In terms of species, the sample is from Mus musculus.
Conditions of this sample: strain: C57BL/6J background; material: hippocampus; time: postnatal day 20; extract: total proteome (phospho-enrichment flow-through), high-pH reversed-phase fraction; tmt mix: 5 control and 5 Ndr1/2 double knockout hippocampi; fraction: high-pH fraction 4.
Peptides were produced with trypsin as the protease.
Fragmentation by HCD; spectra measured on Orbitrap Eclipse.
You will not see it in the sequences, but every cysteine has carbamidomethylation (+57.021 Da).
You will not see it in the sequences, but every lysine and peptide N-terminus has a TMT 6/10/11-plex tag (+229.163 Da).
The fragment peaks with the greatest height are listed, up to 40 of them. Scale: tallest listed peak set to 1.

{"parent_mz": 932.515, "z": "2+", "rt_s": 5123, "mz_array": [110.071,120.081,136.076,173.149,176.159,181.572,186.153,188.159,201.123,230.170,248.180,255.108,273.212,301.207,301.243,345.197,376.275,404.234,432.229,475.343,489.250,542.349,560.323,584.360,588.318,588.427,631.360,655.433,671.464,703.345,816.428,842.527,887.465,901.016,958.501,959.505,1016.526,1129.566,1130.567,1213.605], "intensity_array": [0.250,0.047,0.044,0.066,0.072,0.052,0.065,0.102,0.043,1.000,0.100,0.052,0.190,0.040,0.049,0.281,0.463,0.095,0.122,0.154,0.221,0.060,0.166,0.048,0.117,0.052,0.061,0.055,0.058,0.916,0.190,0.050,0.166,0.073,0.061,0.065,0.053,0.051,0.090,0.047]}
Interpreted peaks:
* 376.28 = y1
* 475.34 = y2
* 588.43 = y3
* 345.20 = b1
* 432.23 = b2
* 489.25 = b3
* 588.32 = b4
* 703.35 = b5
* 816.43 = b6
* 887.47 = b7
* 958.50 = b8
* 1129.57 = b10
* 671.46 = y4-CH4SO
* 842.53 = y6-CH4SO
* 404.23 = a2
* 560.32 = a4
* 230.17 = intact tag
* 959.51 = b8 isotope
Interpretation: DSGVDIAAGNM(ox)LVK
Chance of being right: 0.99
Other possibilities: nothing close
Calculated monoisotopic mass: 1863.0177 Da | Share of listed intensity explained: 72% | Backbone bonds with an ion: 12 of 13